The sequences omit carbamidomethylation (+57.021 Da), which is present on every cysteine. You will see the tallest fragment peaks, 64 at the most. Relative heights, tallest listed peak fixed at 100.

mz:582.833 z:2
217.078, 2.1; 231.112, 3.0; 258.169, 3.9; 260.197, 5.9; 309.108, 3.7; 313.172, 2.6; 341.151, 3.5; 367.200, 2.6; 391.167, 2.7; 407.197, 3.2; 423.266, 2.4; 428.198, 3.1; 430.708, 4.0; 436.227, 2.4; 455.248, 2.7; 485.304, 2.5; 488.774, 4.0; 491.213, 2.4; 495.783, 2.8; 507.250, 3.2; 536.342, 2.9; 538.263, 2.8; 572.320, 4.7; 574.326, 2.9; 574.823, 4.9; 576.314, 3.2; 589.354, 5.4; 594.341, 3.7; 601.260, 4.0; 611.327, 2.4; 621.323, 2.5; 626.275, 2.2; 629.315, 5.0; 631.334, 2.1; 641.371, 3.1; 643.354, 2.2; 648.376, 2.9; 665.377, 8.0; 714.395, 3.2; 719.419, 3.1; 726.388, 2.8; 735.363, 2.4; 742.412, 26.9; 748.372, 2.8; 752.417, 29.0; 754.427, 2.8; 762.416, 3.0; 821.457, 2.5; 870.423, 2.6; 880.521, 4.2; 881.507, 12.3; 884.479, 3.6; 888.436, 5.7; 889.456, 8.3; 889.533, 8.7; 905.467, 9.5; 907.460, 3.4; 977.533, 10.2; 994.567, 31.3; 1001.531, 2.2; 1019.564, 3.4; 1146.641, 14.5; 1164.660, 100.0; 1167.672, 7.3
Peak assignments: [(260.197, "y2"), (423.266, "y3"), (536.342, "y4"), (665.377, "y5"), (752.417, "y6"), (880.521, "y7"), (994.567, "y8"), (629.315, "b6"), (742.412, "b7"), (905.467, "b8"), (977.533, "y8-NH3"), (488.774, "y8-H2O 2+"), (888.436, "b8-NH3"), (1001.531, "b9-NH3"), (574.326, "precursor-NH3 2+"), (1164.660, "precursor")]
Candidates, best first:
1. GINKSEIYIK (confident, 99%)
Modified residues: none
Chemical formula: C53H89N13O16
Calculated monoisotopic mass: 1163.6550 Da
Backbone bonds with an ion: 7 of 9
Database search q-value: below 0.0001
Protein's organism: Flavobacterium johnsoniae

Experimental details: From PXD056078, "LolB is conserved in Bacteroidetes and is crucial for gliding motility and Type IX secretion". Sample species: Flavobacterium johnsoniae. Digestion of the proteins employed trypsin. The spectra were recorded on timsTOF Pro.